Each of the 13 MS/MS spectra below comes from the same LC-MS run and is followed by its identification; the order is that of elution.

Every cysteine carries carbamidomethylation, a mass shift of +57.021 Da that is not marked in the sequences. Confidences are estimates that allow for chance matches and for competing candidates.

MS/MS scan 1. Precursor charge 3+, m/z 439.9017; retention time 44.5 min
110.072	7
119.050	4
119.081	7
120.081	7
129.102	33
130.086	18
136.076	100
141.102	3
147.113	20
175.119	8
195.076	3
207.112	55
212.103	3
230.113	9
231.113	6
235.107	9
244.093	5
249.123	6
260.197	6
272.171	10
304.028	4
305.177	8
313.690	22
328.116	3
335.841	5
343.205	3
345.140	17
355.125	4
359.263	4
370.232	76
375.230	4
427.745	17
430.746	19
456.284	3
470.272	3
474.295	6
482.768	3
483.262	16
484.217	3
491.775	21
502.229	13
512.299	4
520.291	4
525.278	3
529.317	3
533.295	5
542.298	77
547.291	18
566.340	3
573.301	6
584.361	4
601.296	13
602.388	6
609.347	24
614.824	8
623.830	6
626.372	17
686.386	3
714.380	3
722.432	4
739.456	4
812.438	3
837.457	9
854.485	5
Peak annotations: 175.12 -> y1+ +R, 272.17 -> y2+ +P, 529.32 -> y4+ +TR, 626.37 -> y5+ +P, 313.69 -> y5++, 739.46 -> y6+ +L, 370.23 -> y6++, 854.49 -> y7+ +D, 427.75 -> y7++, 491.78 -> y8++ +Q, 542.30 -> y9++ +T, 623.83 -> y10++ +Y, 235.11 -> b2+ +AY, 609.35 -> y5-NH3+, 305.18 -> y5-NH3++, 722.43 -> y6-NH3+, 837.46 -> y7-NH3+, 482.77 -> y8-H2O++, 483.26 -> y8-NH3++, 533.30 -> y9-H2O++, 614.82 -> y10-H2O++, 207.11 -> a2+, 212.10 -> internal TQ-H2O, 230.11 -> internal TQ, 244.09 -> internal QD, 345.14 -> internal TQD, 136.08 -> Y immonium
Likeliest peptide: AYTQDLPTRPR
Estimated probability: 99%
Modifications: none
Calculated monoisotopic mass: 1316.6837 Da
Share of listed intensity explained: 67%
Taxon: Helicobacter cinaedi

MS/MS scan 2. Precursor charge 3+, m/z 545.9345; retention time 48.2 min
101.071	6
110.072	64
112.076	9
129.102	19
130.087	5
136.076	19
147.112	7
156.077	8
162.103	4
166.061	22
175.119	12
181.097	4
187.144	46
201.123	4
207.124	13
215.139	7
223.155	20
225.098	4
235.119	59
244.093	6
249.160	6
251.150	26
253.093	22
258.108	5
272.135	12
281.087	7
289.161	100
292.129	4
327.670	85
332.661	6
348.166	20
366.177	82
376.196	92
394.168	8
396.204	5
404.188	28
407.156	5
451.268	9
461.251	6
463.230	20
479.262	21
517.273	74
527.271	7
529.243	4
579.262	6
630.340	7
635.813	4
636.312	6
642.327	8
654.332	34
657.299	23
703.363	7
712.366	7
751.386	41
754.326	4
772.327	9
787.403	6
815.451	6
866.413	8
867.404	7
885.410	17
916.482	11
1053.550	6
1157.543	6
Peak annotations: 175.12 -> y1+ +R, 289.16 -> y2+ +N, 404.19 -> y3+ +D, 517.27 -> y4+ +I, 654.33 -> y5+ +H, 327.67 -> y5++, 751.39 -> y6+ +P, 376.20 -> y6++, 866.41 -> y7+ +D, 1157.54 -> y9+ +YQ, 635.81 -> y10++ +L, 366.18 -> b3+ +IDH, 479.26 -> b4+ +L, 642.33 -> b5+ +Y, 885.41 -> b7+ +QD, 272.14 -> y2-NH3+, 348.17 -> b3-H2O+, 461.25 -> b4-H2O+, 867.40 -> b7-H2O+, 201.12 -> a2+, 451.27 -> a4+, 207.12 -> internal PH-CO, 223.16 -> internal HL-CO, 225.10 -> internal DH-CO, 235.12 -> internal PH, 244.09 -> internal QD, 251.15 -> internal HL, 253.09 -> internal DH, 292.13 -> internal YQ, 407.16 -> internal YQD, 463.23 -> internal DPHI, 529.24 -> internal DHLY, 101.07 -> Q immonium, 110.07 -> H immonium, 136.08 -> Y immonium, 636.31 -> y10++ iso1
Likeliest peptide: IDHLYQDPHIDNR
Estimated probability: 99%
Modifications: none
Calculated monoisotopic mass: 1634.7801 Da
Share of listed intensity explained: 78%
Taxon: Helicobacter cinaedi

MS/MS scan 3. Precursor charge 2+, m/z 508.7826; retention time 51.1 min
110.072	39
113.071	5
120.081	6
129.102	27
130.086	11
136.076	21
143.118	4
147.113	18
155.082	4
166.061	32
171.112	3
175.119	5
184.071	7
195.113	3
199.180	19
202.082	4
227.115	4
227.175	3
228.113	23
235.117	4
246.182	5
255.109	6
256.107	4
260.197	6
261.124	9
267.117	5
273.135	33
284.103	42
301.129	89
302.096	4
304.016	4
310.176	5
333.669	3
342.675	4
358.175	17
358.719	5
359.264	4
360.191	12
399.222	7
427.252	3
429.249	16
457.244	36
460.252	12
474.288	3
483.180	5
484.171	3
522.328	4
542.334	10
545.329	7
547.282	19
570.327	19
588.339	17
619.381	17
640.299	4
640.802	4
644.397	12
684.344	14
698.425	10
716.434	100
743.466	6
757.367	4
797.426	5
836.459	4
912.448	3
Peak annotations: 147.11 -> y1+ +K, 260.20 -> y2+ +L, 359.26 -> y3+ +V, 522.33 -> y4+ +Y, 619.38 -> y5+ +P, 716.43 -> y6+ +P, 358.72 -> y6++, 427.25 -> y7++ +H, 301.13 -> b2+ +YH, 757.37 -> b6+, 129.10 -> y1-H2O+, 130.09 -> y1-NH3+, 836.46 -> y7-NH3+, 273.14 -> a2+, 195.11 -> internal PP, 235.12 -> internal HP, 261.12 -> internal PY, 358.18 -> internal PPY, 360.19 -> internal PYV, 457.24 -> internal PPYV, 570.33 -> internal PPYVL, 110.07 -> H immonium, 136.08 -> Y immonium
Likeliest peptide: YHPPYVLK
Estimated probability: 99%
Modifications: none
Calculated monoisotopic mass: 1015.5491 Da
Share of listed intensity explained: 58%
Taxon: Helicobacter cinaedi

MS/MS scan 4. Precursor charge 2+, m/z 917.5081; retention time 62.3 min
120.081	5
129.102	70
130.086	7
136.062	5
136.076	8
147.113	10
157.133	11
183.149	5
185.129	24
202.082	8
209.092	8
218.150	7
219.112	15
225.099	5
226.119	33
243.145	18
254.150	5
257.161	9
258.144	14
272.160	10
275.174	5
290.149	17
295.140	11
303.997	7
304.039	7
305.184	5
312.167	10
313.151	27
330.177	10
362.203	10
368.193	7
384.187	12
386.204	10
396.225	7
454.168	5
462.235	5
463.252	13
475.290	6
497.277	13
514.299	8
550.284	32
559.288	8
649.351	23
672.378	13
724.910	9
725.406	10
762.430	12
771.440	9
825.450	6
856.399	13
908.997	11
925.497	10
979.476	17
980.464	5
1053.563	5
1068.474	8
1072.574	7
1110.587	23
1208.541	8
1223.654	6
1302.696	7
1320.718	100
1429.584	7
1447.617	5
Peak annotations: 147.11 -> y1+ +K, 218.15 -> y2+ +A, 305.18 -> y3+ +S, 362.20 -> y4+ +G, 463.25 -> y5+ +T, 550.28 -> y6+ +S, 649.35 -> y7+ +V, 762.43 -> y8+ +I, 925.50 -> y9+ +Y, 1053.56 -> y10+ +Q, 1110.59 -> y11+ +G, 1223.65 -> y12+ +L, 1320.72 -> y13+ +P, 724.91 -> y14++ +K, 825.45 -> y16++ +SN, 185.13 -> b2+ +IA, 272.16 -> b3+ +S, 386.20 -> b4+ +N, 514.30 -> b5+ +K, 1072.57 -> b10+, 129.10 -> y1-H2O+, 130.09 -> y1-NH3+, 1302.70 -> y13-H2O+, 254.15 -> b3-H2O+, 368.19 -> b4-H2O+, 497.28 -> b5-NH3+, 157.13 -> a2+, 909.00 -> precursor-NH3++, 202.08 -> internal SN, 243.15 -> internal NK, 312.17 -> internal SNK-H2O, 330.18 -> internal SNK, 396.23 -> internal PLGQ, 462.24 -> internal LGQY, 559.29 -> internal PLGQY, 136.08 -> Y immonium, 725.41 -> y14++ iso1
Likeliest peptide: IASNKPLGQYIVSTGSAK
Estimated probability: 99%
Modifications: none
Calculated monoisotopic mass: 1832.9996 Da
Share of listed intensity explained: 66%
Taxon: Helicobacter cinaedi
Probable second peptide in the scan: FAALSHNDPDYESIQK, charge 2, m/z 917.94; its peaks: 219.11 -> b2+, 275.17 -> y2+, 290.15 -> b3+, 475.29 -> y4+, 856.40 -> b8+, 979.48 -> y8+, 1068.47 -> b10+, 1208.54 -> y10+, 1447.62 -> b13+

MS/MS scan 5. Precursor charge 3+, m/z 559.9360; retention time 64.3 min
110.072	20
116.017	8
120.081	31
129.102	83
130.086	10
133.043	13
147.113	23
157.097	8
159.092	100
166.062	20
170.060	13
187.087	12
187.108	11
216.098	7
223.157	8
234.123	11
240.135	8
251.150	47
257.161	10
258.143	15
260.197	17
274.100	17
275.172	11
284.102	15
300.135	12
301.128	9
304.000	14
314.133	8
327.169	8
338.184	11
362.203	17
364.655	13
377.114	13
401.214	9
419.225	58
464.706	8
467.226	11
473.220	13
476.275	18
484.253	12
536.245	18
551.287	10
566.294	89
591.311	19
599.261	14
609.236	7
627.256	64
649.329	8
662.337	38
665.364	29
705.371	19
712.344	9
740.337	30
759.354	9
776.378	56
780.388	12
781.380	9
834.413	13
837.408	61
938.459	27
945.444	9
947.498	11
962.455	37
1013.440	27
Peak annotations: 147.11 -> y1+ +K, 275.17 -> y2+ +Q, 362.20 -> y3+ +S, 419.23 -> y4+ +G, 566.29 -> y5+ +F, 665.36 -> y6+ +V, 780.39 -> y7+ +D, 837.41 -> y8+ +G, 938.46 -> y9+ +T, 251.15 -> b2+ +IH, 338.18 -> b3+ +S, 467.23 -> b4+ +E, 627.26 -> b5+ +C, 314.13 -> b5++, 740.34 -> b6+ +L, 1013.44 -> b9+ +TGD, 129.10 -> y1-H2O+, 130.09 -> y1-NH3+, 257.16 -> y2-H2O+, 258.14 -> y2-NH3+, 401.21 -> y4-H2O+, 223.16 -> a2+, 599.26 -> a5+, 712.34 -> a6+, 216.10 -> internal SQ, 377.11 -> internal SEC, 110.07 -> H immonium, 120.08 -> F immonium, 133.04 -> C(cam) immonium
Likeliest peptide: IHSECLTGDVFGSQK
Estimated probability: 99%
Modifications: only the fixed ones
Calculated monoisotopic mass: 1676.7828 Da
Share of listed intensity explained: 56%
Taxon: Helicobacter cinaedi

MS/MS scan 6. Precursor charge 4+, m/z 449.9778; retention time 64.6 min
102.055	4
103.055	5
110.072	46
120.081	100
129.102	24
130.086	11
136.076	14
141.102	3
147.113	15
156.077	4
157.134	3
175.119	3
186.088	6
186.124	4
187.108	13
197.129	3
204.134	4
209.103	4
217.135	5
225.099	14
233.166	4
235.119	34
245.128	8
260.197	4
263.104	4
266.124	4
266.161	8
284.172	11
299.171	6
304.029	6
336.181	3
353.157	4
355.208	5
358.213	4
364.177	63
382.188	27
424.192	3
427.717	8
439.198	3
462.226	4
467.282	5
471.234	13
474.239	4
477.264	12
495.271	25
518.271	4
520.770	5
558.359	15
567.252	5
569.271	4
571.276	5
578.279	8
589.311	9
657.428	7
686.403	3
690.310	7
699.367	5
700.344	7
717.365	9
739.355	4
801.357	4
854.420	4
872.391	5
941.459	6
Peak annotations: 147.11 -> y1+ +K, 284.17 -> y2+ +H, 355.21 -> y3+ +A, 518.27 -> y4+ +Y, 589.31 -> y5+ +A, 717.37 -> y6+ +Q, 854.42 -> y7+ +H, 427.72 -> y7++, 941.46 -> y8+ +S, 471.23 -> y8++, 520.77 -> y9++ +V, 578.28 -> y10++ +D, 235.12 -> b2+ +HP, 382.19 -> b3+ +F, 495.27 -> b4+ +I, 129.10 -> y1-H2O+, 130.09 -> y1-NH3+, 266.16 -> y2-H2O+, 700.34 -> y6-NH3+, 462.23 -> y8-H2O++, 569.27 -> y10-H2O++, 364.18 -> b3-H2O+, 477.26 -> b4-H2O+, 739.36 -> b6-H2O+, 187.11 -> internal VS, 209.10 -> internal AH, 217.14 -> internal PF-CO, 225.10 -> internal SH, 245.13 -> internal PF, 263.10 -> internal FD, 266.12 -> internal HQ, 353.16 -> internal SHQ, 358.21 -> internal PFI, 424.19 -> internal SHQA, 110.07 -> H immonium, 120.08 -> F immonium, 136.08 -> Y immonium
Likeliest peptide: HPFIFDVSHQAYAHK
Estimated probability: 99%
Modifications: none
Calculated monoisotopic mass: 1795.8794 Da
Share of listed intensity explained: 80%
Taxon: Helicobacter cinaedi

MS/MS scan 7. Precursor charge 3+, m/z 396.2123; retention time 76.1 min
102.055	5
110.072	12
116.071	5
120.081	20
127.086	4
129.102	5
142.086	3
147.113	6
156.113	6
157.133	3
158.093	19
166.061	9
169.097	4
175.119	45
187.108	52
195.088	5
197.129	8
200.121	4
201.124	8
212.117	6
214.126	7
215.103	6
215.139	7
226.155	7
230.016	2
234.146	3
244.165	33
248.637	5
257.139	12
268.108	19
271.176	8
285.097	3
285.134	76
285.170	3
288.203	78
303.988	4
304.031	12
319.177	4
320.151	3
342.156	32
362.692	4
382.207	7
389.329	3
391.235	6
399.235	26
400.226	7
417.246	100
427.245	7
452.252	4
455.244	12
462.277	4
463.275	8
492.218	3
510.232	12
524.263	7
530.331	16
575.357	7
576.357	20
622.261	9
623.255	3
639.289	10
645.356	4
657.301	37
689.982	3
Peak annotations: 175.12 -> y1+ +R, 288.20 -> y2+ +L, 417.25 -> y3+ +E, 530.33 -> y4+ +I, 645.36 -> y5+ +D, 285.13 -> b2+ +FH, 342.16 -> b3+ +G, 455.24 -> b4+ +L, 657.30 -> b6+ +SD, 158.09 -> y1-NH3+, 271.18 -> y2-NH3+, 399.24 -> y3-H2O+, 200.12 -> y3-H2O++, 524.26 -> b5-H2O+, 639.29 -> b6-H2O+, 320.15 -> b6-H2O++, 257.14 -> a2+, 427.25 -> a4+, 195.09 -> internal HG, 201.12 -> internal LS, 102.06 -> E immonium, 110.07 -> H immonium, 120.08 -> F immonium
Likeliest peptide: FHGLSDIELR
Estimated probability: 99%
Modifications: none
Calculated monoisotopic mass: 1185.6142 Da
Share of listed intensity explained: 63%
Taxon: Helicobacter cinaedi

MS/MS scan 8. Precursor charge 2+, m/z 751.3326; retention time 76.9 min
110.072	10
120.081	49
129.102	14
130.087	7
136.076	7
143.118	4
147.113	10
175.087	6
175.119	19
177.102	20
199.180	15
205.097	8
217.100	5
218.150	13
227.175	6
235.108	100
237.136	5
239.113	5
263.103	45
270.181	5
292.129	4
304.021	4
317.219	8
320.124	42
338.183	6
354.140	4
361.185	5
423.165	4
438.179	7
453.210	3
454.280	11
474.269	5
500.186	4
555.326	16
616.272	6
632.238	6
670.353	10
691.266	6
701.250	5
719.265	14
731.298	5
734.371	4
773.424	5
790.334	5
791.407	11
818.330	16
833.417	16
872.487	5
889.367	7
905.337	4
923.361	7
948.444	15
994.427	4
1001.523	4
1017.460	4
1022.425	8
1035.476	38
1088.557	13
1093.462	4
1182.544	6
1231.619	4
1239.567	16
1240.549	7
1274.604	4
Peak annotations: 147.11 -> y1+ +K, 218.15 -> y2+ +A, 317.22 -> y3+ +V, 454.28 -> y4+ +H, 555.33 -> y5+ +T, 670.35 -> y6+ +D, 833.42 -> y7+ +Y, 948.44 -> y8+ +D, 1035.48 -> y9+ +S, 1182.54 -> y10+ +F, 1239.57 -> y11+ +G, 263.10 -> b2+ +DF, 320.12 -> b3+ +G, 129.10 -> y1-H2O+, 130.09 -> y1-NH3+, 1017.46 -> y9-H2O+, 235.11 -> a2+, 292.13 -> a3+, 177.10 -> internal FG-CO, 205.10 -> internal FG, 237.14 -> internal HV, 239.11 -> internal TH, 338.18 -> internal THV, 354.14 -> internal DTH, 453.21 -> internal DTHV, 110.07 -> H immonium, 120.08 -> F immonium, 136.08 -> Y immonium
Likeliest peptide: DFGFSDYDTHVAK
Estimated probability: 99%
Modifications: none
Calculated monoisotopic mass: 1500.6521 Da
Share of listed intensity explained: 67%

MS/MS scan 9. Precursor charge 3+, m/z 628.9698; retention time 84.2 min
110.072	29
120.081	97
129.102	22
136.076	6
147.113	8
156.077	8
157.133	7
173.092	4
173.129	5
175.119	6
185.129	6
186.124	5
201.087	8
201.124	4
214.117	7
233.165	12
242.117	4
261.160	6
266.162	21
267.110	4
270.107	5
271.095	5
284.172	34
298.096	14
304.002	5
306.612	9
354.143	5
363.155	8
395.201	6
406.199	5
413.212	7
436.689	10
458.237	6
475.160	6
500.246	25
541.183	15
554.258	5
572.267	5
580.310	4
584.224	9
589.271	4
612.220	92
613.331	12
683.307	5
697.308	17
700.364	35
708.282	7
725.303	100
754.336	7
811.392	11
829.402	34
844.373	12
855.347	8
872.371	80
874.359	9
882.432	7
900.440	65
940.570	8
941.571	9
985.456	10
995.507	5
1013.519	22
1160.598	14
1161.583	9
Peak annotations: 147.11 -> y1+ +K, 284.17 -> y2+ +H, 413.21 -> y3+ +E, 500.25 -> y4+ +S, 613.33 -> y5+ +L, 700.36 -> y6+ +S, 829.40 -> y7+ +E, 900.44 -> y8+ +A, 1013.52 -> y9+ +L, 1160.60 -> y10+ +F, 298.10 -> b2+ +HC, 541.18 -> b4+ +EN, 271.10 -> b4++, 612.22 -> b5+ +A, 306.61 -> b5++, 725.30 -> b6+ +L, 363.16 -> b6++, 872.37 -> b7+ +F, 436.69 -> b7++, 985.46 -> b8+ +L, 129.10 -> y1-H2O+, 266.16 -> y2-H2O+, 395.20 -> y3-H2O+, 811.39 -> y7-H2O+, 406.20 -> y7-H2O++, 882.43 -> y8-H2O+, 995.51 -> y9-H2O+, 708.28 -> b6-NH3+, 855.35 -> b7-NH3+, 584.22 -> a5+, 697.31 -> a6+, 844.37 -> a7+, 157.13 -> internal AL-CO, 173.09 -> internal AE-CO, 173.13 -> internal SL-CO, 185.13 -> internal AL, 201.09 -> internal AE, 201.12 -> internal SL, 233.17 -> internal LF-CO, 261.16 -> internal LF, 267.11 -> internal EH, 354.14 -> internal SEH, 475.16 -> internal CENA, 110.07 -> H immonium, 120.08 -> F immonium
Likeliest peptide: HCENALFLAESLSEHK
Estimated probability: 99%
Modifications: only the fixed ones
Calculated monoisotopic mass: 1883.8836 Da
Share of listed intensity explained: 89%
Taxon: Helicobacter cinaedi

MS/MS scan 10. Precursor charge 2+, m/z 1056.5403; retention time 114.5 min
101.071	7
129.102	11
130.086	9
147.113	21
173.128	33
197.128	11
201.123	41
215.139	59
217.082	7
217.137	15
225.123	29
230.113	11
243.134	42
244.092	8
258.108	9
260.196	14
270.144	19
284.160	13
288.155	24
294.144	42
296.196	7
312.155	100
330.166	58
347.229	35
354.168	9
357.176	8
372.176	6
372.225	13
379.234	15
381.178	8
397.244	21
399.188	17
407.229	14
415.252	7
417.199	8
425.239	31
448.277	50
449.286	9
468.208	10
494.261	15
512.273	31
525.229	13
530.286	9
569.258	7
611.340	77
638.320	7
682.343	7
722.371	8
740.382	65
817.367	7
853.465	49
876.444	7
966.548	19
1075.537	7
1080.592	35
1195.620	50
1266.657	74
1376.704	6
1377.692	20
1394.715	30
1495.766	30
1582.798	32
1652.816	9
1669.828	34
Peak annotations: 147.11 -> y1+ +K, 260.20 -> y2+ +I, 347.23 -> y3+ +S, 448.28 -> y4+ +T, 611.34 -> y5+ +Y, 740.38 -> y6+ +E, 853.47 -> y7+ +L, 966.55 -> y8+ +L, 1080.59 -> y9+ +N, 1195.62 -> y10+ +D, 1266.66 -> y11+ +A, 1394.72 -> y12+ +Q, 1495.77 -> y13+ +T, 1582.80 -> y14+ +S, 1669.83 -> y15+ +S, 243.13 -> b2+ +EL, 330.17 -> b3+ +S, 530.29 -> b5+ +LS, 129.10 -> y1-H2O+, 130.09 -> y1-NH3+, 722.37 -> y6-H2O+, 1376.70 -> y12-H2O+, 1377.69 -> y12-NH3+, 225.12 -> b2-H2O+, 312.16 -> b3-H2O+, 425.24 -> b4-H2O+, 512.27 -> b5-H2O+, 215.14 -> a2+, 173.13 -> internal LS-CO, 201.12 -> internal LS, 230.11 -> internal TQ, 270.14 -> internal SLS-H2O, 288.16 -> internal SLS, 101.07 -> Q immonium
Likeliest peptide: ELSLSSTQADNLLEYTSIK
Estimated probability: 99%
Modifications: none
Calculated monoisotopic mass: 2111.0634 Da
Share of listed intensity explained: 78%
Taxon: Helicobacter cinaedi

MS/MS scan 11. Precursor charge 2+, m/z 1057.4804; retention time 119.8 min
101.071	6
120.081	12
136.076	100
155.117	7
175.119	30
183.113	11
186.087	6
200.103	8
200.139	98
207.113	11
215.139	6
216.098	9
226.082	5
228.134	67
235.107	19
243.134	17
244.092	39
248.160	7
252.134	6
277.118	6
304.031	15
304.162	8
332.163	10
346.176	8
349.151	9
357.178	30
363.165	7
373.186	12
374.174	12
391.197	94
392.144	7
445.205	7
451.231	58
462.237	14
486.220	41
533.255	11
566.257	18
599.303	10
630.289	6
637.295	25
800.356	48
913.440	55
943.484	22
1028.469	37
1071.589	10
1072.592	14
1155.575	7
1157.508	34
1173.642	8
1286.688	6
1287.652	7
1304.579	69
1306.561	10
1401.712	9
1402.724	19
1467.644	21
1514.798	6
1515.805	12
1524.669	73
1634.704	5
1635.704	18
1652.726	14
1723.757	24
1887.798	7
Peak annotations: 175.12 -> y1+ +R, 304.16 -> y2+ +E, 451.23 -> y3+ +F, 566.26 -> y4+ +D, 637.30 -> y5+ +A, 800.36 -> y6+ +Y, 913.44 -> y7+ +I, 1028.47 -> y8+ +D, 1157.51 -> y9+ +E, 1304.58 -> y10+ +F, 1467.64 -> y11+ +Y, 1524.67 -> y12+ +G, 1652.73 -> y13+ +Q, 1723.76 -> y14+ +A, 228.13 -> b2+ +NL, 391.20 -> b3+ +Y, 462.24 -> b4+ +A, 1634.70 -> y13-H2O+, 1635.70 -> y13-NH3+, 373.19 -> b3-H2O+, 374.17 -> b3-NH3+, 445.21 -> b4-NH3+, 630.29 -> b6-NH3+, 200.14 -> a2+, 186.09 -> internal QG, 200.10 -> internal AQ, 207.11 -> internal YA-CO, 235.11 -> internal YA, 277.12 -> internal FE, 349.15 -> internal QGY, 363.17 -> internal YAQ, 392.14 -> internal FED, 101.07 -> Q immonium, 120.08 -> F immonium, 136.08 -> Y immonium
Likeliest peptide: NLYAQGYFEDIYADFER
Estimated probability: 99%
Modifications: none
Calculated monoisotopic mass: 2112.9429 Da
Share of listed intensity explained: 74%
Taxon: Helicobacter cinaedi
Probable second peptide in the scan: NELEIINNTPEEILELTK, charge 2, m/z 1056.56; its peaks: 244.09 -> b2+, 248.16 -> y2+, 357.18 -> b3+, 486.22 -> b4+, 599.30 -> b5+, 1071.59 -> y9+, 1286.69 -> y11+

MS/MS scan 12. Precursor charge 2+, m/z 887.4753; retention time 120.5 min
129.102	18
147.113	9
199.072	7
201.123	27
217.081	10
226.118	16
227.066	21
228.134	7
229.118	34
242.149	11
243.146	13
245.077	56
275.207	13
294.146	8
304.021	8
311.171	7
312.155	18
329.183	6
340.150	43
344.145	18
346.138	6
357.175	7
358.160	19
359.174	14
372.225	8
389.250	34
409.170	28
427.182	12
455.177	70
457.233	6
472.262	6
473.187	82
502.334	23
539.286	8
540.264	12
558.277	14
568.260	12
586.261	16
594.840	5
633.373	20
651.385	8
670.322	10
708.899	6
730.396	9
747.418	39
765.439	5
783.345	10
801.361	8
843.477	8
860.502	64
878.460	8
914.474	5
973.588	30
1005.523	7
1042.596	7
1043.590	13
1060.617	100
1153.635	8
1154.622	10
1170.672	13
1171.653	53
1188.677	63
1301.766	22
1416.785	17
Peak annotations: 147.11 -> y1+ +K, 275.21 -> y2+ +K, 389.25 -> y3+ +N, 502.33 -> y4+ +L, 633.37 -> y5+ +M, 747.42 -> y6+ +N, 860.50 -> y7+ +L, 973.59 -> y8+ +I, 1060.62 -> y9+ +S, 1188.68 -> y10+ +Q, 594.84 -> y10++, 1301.77 -> y11+ +I, 651.39 -> y11++, 1416.79 -> y12+ +D, 708.90 -> y12++, 765.44 -> y13++ +L, 245.08 -> b2+ +ED, 358.16 -> b3+ +L, 473.19 -> b4+ +D, 801.36 -> b7+ +IQS, 129.10 -> y1-H2O+, 372.23 -> y3-NH3+, 730.40 -> y6-NH3+, 843.48 -> y7-NH3+, 1043.59 -> y9-NH3+, 1170.67 -> y10-H2O+, 1171.65 -> y10-NH3+, 227.07 -> b2-H2O+, 340.15 -> b3-H2O+, 455.18 -> b4-H2O+, 568.26 -> b5-H2O+, 783.35 -> b7-H2O+, 217.08 -> a2+, 878.46 -> precursor-H2O++, 201.12 -> internal SI, 228.13 -> internal LN, 229.12 -> internal DL, 242.15 -> internal IQ, 243.15 -> internal NK, 311.17 -> internal IQS-H2O, 329.18 -> internal IQS, 344.15 -> internal DLD, 357.18 -> internal DIQ, 359.17 -> internal LNM, 472.26 -> internal ILNM
Likeliest peptide: EDLDIQSILNMLNKK
Estimated probability: 99%
Modifications: none
Calculated monoisotopic mass: 1772.9342 Da
Share of listed intensity explained: 84%
Taxon: Helicobacter cinaedi

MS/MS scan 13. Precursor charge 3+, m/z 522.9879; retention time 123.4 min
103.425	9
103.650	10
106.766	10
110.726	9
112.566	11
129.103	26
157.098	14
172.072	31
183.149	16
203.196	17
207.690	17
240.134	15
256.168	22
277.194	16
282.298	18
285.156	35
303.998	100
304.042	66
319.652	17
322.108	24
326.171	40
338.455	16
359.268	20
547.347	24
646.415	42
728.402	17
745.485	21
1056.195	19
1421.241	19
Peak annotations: 359.27 -> y3+ +IVK, 547.35 -> y5+ +ST, 646.42 -> y6+ +V, 745.49 -> y7+ +V, 172.07 -> b2+ +GN, 285.16 -> b3+ +L, 129.10 -> y1-H2O+, 326.17 -> internal PLD
Likeliest peptide: GNLVPLDIVVSTIVK
Estimated probability: 90%
Modifications: none
Calculated monoisotopic mass: 1565.9392 Da
Share of listed intensity explained: 34%
Taxon: Helicobacter cinaedi

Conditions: Source species: Helicobacter cinaedi CCUG 18818 = ATCC BAA-847. Experimental condition: strain: ATCC BAA-847. The enzyme used for digestion was trypsin. MS used: Q Exactive HF.